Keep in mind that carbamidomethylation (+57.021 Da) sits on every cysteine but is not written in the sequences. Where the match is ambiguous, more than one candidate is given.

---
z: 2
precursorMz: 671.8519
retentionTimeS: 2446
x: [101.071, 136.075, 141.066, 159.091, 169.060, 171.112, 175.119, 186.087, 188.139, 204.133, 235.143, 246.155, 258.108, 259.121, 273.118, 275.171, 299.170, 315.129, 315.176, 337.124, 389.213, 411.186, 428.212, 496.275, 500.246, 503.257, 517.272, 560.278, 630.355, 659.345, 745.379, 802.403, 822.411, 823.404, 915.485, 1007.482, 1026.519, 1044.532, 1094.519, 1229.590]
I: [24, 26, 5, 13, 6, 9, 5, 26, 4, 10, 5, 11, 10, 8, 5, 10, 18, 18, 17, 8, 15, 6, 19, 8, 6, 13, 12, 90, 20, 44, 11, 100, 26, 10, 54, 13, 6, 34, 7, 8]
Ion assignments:
y8: 802.403
y9: 915.485
y10: 1044.532
int GQ: 186.087
imm(Q): 101.071
y6: 630.355
b4: 428.212
b3: 299.170
int GQE: 315.129
y4: 389.213
y5: 517.272
y7: 745.379
y2: 204.133
int QE: 258.108
y3: 275.171
b2: 171.112
y10-H2O: 1026.519
b4-NH3: 411.186
y5-NH3: 500.246
Interpretation: LGQELGDLQNAGK
Posterior probability: 0.99
Mods: none | Theoretical neutral mass: 1341.6888 Da | Mass error: +0.3 ppm | Share of listed intensity explained: 55% | Cleavages seen: 10 of 12 | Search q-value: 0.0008 | Observed mass: 1341.689 Da

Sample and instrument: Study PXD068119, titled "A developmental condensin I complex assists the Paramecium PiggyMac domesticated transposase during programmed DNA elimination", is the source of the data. The sample comes from Paramecium tetraurelia. The proteins were cleaved with trypsin. The peptides were measured on timsTOF Pro 2.